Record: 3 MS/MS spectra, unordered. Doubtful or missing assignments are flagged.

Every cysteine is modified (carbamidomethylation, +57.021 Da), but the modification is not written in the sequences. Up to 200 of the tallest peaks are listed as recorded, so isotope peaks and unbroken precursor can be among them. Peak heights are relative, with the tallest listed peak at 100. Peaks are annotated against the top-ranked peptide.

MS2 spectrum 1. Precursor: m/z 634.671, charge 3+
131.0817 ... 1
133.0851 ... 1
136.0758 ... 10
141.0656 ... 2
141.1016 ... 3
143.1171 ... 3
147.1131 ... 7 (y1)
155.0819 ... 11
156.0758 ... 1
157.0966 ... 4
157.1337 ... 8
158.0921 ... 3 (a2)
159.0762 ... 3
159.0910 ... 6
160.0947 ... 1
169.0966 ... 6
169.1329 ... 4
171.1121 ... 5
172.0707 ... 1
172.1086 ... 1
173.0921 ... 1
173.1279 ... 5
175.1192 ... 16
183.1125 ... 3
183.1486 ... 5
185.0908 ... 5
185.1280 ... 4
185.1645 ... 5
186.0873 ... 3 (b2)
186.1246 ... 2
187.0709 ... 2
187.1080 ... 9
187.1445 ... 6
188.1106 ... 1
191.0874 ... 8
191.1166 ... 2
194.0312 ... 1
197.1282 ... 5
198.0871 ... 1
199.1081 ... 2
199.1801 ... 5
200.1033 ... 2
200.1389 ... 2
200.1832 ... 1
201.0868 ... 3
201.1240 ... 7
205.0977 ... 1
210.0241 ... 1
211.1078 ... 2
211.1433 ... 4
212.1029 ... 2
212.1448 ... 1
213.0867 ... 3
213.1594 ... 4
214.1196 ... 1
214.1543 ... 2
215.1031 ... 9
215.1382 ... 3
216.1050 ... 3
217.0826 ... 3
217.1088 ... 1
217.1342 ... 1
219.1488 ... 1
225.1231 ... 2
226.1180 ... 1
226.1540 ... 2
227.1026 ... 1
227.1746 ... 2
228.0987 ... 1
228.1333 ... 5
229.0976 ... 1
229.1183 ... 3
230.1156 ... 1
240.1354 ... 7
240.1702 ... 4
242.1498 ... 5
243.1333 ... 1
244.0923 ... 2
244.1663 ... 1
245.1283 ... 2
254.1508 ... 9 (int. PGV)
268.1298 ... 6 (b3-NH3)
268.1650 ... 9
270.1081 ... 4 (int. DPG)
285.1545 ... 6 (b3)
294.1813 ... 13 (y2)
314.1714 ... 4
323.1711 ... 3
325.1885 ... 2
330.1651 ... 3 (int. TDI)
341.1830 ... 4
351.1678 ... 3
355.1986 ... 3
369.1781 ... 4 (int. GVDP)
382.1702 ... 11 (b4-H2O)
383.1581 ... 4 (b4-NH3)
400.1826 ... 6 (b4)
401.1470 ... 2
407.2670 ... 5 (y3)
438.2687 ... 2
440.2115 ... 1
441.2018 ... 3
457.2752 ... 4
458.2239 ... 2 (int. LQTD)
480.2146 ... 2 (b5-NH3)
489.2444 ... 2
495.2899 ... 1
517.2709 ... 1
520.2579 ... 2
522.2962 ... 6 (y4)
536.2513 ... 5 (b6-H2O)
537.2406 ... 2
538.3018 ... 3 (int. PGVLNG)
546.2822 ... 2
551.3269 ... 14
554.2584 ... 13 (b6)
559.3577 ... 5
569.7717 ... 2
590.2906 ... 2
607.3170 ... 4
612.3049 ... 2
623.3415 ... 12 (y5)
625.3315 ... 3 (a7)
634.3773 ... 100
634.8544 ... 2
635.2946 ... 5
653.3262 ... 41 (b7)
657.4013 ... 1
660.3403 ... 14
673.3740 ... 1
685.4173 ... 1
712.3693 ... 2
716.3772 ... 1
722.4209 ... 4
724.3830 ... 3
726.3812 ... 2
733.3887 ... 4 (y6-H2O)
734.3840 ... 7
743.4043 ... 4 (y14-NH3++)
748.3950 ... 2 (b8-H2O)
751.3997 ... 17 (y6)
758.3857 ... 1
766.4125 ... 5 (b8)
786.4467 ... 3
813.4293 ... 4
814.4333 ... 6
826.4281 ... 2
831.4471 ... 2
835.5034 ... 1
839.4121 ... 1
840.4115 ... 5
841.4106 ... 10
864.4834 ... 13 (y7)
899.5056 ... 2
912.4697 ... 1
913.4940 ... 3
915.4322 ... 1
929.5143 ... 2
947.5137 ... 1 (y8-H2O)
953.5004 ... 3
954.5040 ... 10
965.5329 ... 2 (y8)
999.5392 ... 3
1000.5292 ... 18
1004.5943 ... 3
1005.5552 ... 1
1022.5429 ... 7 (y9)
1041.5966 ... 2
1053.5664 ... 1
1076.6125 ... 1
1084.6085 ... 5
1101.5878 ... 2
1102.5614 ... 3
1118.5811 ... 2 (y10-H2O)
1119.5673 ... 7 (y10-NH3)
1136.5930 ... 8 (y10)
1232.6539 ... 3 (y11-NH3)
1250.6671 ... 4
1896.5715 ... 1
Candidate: QGVDPGVLNGTLQTDIFK (prob. 99%)
Monoisotopic mass: 1900.9894 Da
Intensity explained: 30%
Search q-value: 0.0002

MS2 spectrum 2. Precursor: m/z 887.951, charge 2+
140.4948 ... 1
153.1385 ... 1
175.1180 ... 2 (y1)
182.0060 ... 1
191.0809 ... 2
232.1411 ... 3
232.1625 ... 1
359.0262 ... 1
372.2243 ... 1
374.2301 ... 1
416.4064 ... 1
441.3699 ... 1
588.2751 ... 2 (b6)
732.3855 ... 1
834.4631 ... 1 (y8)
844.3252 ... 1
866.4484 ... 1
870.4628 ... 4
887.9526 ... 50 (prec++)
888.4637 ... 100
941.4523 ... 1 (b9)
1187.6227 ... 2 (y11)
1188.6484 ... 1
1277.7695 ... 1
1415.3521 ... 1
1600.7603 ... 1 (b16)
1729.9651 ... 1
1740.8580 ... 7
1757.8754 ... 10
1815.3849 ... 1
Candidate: RGSSAEPQQPPATHGVR (prob. 60%)

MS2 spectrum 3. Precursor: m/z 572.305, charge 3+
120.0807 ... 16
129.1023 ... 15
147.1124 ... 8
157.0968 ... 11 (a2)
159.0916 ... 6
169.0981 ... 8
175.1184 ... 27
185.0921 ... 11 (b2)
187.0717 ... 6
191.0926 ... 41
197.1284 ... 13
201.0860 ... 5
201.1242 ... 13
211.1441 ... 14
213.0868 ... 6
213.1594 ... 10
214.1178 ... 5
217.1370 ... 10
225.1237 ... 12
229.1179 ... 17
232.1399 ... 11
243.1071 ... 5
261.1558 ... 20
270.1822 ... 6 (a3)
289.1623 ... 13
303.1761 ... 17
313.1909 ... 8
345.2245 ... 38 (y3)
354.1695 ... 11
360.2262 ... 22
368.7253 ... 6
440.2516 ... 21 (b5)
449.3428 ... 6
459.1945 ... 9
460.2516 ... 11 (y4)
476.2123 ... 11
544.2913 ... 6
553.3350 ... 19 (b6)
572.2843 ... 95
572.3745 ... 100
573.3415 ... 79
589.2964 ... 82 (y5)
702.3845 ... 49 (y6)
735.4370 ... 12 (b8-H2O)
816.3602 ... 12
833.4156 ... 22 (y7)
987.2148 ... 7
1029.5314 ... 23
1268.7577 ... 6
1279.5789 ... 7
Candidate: SPIAALVTEMLEDGRI (prob. 99%)
Monoisotopic mass: 1713.8971 Da
Intensity explained: 29%
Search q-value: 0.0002

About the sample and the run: The sample originates from Streptomyces rimosus subsp. rimosus. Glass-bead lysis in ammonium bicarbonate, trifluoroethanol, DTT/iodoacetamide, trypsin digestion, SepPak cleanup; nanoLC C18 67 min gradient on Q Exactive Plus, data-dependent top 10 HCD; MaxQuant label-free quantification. Digestion: trypsin. The software merged each recognised isotope cluster into one peak at charge 1.